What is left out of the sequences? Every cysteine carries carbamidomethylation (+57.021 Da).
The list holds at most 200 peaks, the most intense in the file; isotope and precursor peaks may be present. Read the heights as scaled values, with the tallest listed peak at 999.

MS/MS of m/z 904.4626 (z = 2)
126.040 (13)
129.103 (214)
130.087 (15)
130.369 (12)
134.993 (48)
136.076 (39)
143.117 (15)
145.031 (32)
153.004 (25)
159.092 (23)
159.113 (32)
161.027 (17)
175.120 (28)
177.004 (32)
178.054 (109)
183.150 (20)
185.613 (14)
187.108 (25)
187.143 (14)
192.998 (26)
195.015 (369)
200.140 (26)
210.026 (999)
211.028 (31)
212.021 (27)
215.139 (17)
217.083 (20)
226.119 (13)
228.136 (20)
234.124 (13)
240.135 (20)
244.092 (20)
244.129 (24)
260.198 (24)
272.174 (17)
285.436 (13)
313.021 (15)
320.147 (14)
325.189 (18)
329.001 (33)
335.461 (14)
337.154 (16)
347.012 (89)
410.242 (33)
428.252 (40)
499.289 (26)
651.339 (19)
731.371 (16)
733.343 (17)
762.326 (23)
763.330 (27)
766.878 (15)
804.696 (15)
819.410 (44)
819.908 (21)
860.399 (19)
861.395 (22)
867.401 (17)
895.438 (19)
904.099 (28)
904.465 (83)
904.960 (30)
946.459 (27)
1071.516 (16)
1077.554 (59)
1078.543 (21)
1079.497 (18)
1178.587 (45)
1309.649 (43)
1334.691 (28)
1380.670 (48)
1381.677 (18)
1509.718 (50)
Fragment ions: 260.198 y2 +KL, 651.339 y5 +FED, 867.401 y7 +SE, 1077.554 y9 +PL, 1178.587 y10 +T, 1309.649 y11 +M, 1380.670 y12 +A, 1509.718 y13 +E, 819.410 y14++ +K, 428.252 b4, 499.289 b5 +A, 731.371 b7 +MT, 410.242 b4-H2O, 143.117 a2, 904.465 precursor++, 819.908 y14++ 13C, 904.960 precursor++ 13C, 1381.677 y12 13C
Suggested sequence: GLKEAMTPLSEFEDKL
Confidence: 0.90
Theoretical neutral mass: 1806.9074 Da; Intensity explained: 18%; Cleavages seen: 9 of 15; Organism: Arabidopsis thaliana; Observed mass: 1806.911 Da

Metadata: The sample comes from Arabidopsis thaliana. Protein digestion was performed with trypsin. Spectrometer: Q Exactive.